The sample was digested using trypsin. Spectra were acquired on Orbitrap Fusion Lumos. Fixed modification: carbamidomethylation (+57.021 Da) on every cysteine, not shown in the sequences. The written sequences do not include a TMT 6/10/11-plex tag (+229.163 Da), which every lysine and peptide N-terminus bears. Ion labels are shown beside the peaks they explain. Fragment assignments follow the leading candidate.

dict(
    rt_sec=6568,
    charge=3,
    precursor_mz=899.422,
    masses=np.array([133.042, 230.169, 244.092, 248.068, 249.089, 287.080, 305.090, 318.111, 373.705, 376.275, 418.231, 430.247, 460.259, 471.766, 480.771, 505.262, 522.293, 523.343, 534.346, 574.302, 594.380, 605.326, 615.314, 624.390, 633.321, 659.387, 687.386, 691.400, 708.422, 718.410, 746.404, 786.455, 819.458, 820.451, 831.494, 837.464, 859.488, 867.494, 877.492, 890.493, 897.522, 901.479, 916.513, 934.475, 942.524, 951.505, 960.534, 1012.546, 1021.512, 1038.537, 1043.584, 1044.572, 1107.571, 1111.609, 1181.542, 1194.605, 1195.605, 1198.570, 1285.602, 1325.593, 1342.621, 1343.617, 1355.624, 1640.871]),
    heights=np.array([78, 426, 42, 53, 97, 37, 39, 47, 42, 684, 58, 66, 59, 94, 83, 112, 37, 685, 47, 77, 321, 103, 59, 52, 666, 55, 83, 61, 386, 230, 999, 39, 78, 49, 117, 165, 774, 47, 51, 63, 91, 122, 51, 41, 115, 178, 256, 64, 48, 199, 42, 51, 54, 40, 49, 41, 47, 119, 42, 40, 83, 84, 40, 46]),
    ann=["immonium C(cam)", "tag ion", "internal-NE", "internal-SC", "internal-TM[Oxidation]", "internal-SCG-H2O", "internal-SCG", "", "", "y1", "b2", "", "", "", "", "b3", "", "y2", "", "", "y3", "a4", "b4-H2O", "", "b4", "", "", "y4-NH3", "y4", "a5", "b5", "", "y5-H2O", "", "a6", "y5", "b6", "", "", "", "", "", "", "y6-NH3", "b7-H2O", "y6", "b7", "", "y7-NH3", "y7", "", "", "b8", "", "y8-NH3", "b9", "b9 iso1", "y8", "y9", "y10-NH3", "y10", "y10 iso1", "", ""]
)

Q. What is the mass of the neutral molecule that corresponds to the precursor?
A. 2695.244 Da, where the mass equals 3 times (m/z − 1.00728).

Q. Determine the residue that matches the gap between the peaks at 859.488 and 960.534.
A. Gap of 101.046 observed, consistent with residue mass 101.048 for threonine (T).

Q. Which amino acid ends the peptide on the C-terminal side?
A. K, that is, lysine.

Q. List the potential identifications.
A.
  GMSQLITM[Oxidation]SCGSCSNENAFK [99%]

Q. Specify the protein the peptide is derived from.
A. 4-aminobutyrate aminotransferase, mitochondrial (ABAT, A0ABI7WPM3), residues 154 to 173.

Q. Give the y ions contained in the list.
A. y1, y2, y3, y4, y5, y6, y7, y8, y9 and y10.

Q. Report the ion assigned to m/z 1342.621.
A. m/z 1342.621 corresponds to y10, i.e. the last 10 residues (GSCSNENAFK), charge 1+.

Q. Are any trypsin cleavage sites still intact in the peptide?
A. None present.